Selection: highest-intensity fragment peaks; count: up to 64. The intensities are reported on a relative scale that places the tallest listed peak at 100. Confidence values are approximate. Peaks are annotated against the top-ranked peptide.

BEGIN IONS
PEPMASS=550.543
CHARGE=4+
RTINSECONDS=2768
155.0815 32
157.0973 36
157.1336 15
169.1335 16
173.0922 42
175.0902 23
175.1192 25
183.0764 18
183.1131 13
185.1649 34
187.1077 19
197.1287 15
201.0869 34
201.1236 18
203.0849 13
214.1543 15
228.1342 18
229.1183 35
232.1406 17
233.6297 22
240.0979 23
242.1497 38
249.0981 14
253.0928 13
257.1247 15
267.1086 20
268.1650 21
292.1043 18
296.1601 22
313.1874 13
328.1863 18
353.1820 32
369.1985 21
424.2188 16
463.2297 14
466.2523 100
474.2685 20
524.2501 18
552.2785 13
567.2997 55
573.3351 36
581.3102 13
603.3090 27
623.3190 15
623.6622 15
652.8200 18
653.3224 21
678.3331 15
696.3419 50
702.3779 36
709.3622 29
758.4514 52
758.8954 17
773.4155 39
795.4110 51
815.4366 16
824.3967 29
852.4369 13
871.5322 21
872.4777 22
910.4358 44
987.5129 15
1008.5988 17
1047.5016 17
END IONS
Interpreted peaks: y1 175.12, y2 232.14, y3 369.20, y4 466.25, y4++ 233.63, y5 567.30, y6 696.34, y7 795.41, y8 910.44, y9 1047.50, y9++ 524.25, y11++ 652.82, y12++ 709.36, y13++ 758.90, y14++ 815.44, b2 201.09, y6-H2O 678.33, b2-H2O 183.08, b3-H2O 296.16, b4-H2O 424.22, b5-H2O 552.28, a2 173.09, internal-VE-CO 201.12, internal-IQ-CO 214.15, internal-VE 229.12, internal-IQ 242.15, internal-EH-H2O 249.10, internal-HD 253.09, internal-QQ 257.12, internal-EH 267.11, internal-AIQ 313.19, y11++ isotope 653.32
Assignment: EAIQQLVIKEHDVETPHGR, 0.99
PTMs: none | Formula: C95H155N29O31 | Matched intensity: 54% | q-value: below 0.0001 | Source protein: N-myc downstream regulated 1a (ndrg1a, A0A8C4I191) | Protein positions: 129-147 | Observed mass: 2198.143 Da | Residues the ladder does not order: E1-A2, I3-Q5, K9-E10
Looks chimeric with: GVAM[+15.9949]NPVEHPFGGGNHQHIGKPSTIR (5+), giving b2 157.10, b3 228.13, y5 573.34, y7 758.45, y8 871.53, y9 1008.60

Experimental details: The biological source of the sample is Dicentrarchus labrax. Experimental condition: material: liver; time: 85 days of feeding. enzyme=trypsin. The experiment used Q Exactive as its mass spectrometer.